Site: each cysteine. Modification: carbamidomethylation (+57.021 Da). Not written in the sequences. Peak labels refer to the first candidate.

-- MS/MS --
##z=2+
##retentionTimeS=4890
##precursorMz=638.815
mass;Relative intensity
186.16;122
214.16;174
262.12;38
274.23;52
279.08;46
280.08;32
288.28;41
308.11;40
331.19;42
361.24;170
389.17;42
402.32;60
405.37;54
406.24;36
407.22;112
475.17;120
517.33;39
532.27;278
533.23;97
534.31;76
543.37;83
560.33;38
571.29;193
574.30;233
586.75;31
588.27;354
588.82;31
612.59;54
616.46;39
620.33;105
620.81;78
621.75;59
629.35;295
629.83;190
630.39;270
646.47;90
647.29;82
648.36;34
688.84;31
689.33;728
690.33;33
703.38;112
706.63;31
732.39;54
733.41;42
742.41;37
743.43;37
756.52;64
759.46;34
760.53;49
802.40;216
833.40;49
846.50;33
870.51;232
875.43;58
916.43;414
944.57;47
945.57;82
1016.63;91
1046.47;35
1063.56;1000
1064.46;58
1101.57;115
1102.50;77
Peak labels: 288.28 = y2 +LR | 402.32 = y3 +N | 517.33 = y4 +D | 574.30 = y5 +G | 689.33 = y6 +D | 802.40 = y7 +I | 916.43 = y8 +N | 1063.56 = y9 +F | 532.27 = y9²⁺ | 214.16 = b2 +NV | 361.24 = b3 +F | 475.17 = b4 +N | 588.27 = b5 +I | 703.38 = b6 +D | 875.43 = b8 +GD | 1102.50 = b10 +NL | 1046.47 = y9-NH3 | 571.29 = b5-NH3 | 742.41 = b7-H2O | 186.16 = a2 | 560.33 = a5 | 732.39 = a7 | 629.83 = prec-H2O²⁺ | 690.33 = y6 M+1 | 1064.46 = y9 M+1
Best match: NVFNIDGDNLR [0.99]
PTMs: none
Monoisotopic mass: 1275.6208 Da
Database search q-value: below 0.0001
Neutral mass: 1275.615 Da

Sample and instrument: Organism: Prymnesium parvum. Sample conditions: strain: 12B1; material: lyophilized cell pellet; extract: tryptic peptides (urea/SDS lysate). Proteolysis was carried out with trypsin. How were the spectra acquired? On Orbitrap Fusion, using CID. Fragment m/z values are accurate only to about 0.5.